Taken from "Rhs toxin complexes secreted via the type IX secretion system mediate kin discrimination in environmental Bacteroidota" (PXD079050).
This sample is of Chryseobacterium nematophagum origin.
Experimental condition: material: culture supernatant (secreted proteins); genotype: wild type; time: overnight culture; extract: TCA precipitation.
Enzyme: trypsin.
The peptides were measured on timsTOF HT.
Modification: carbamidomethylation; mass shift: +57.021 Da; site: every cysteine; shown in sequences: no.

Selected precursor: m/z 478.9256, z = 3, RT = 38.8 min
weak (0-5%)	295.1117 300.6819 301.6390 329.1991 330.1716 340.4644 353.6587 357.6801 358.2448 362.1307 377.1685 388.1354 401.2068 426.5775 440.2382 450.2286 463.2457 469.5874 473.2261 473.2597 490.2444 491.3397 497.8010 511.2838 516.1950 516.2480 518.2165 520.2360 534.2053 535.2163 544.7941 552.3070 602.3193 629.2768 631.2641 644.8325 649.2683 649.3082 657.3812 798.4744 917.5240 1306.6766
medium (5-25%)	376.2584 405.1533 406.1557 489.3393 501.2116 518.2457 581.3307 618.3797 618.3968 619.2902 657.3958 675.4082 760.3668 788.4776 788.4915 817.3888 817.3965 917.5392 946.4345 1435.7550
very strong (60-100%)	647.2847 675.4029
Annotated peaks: none
Peptide: no reliable match
Observed mass: 1433.755 Da